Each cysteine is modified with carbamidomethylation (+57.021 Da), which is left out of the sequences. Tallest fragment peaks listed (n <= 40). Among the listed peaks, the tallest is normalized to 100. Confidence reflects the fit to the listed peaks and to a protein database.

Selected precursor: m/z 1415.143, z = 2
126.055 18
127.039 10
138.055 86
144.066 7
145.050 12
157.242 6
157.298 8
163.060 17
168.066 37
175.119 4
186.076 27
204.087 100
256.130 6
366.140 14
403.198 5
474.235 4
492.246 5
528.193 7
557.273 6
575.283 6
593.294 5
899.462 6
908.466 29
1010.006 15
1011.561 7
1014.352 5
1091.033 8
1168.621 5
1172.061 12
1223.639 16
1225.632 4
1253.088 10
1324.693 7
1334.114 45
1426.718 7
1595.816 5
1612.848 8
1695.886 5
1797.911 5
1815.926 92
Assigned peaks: [(204.09, "oxonium HexNAc"), (1815.93, "Y1"), (138.06, "oxonium HexNAc fragment"), (168.07, "oxonium HexNAc-2H2O"), (908.47, "Y1^2"), (186.08, "oxonium HexNAc-H2O"), (1010.01, "Y2^2"), (366.14, "oxonium HexHexNAc"), (1172.06, "Y4^2"), (1253.09, "Y5^2"), (1091.03, "Y3^2"), (1612.85, "Y0"), (144.07, "oxonium HexNAc fragment"), (1324.69, "b(13)"), (528.19, "oxonium Hex2HexNAc"), (575.28, "b(6)-18"), (256.13, "b(3)-18"), (492.25, "b(5)"), (593.29, "b(6)"), (403.20, "b(4)-18"), (474.24, "b(5)-18"), (1225.63, "b(12)"), (175.12, "y(1)")]
Call: ATTFATPDAIVHVN[Glycan:HexNAc2Hex5]R (0.90)
Mods: an N-glycan of composition HexNAc2Hex5 on N14
Formula: C117H189N23O57
Monoisotopic mass: 2828.2598 Da
Intensity explained: 73%
Neutral mass: 2828.271 Da

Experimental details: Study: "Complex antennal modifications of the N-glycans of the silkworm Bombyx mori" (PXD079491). The analysed material came from Bombyx mori. The sample: extract: HILIC glycopeptide enrichment, trypsin in-solution digest. The digest was prepared with trypsin. Spectra from Q Exactive HF, fragmentation method HCD.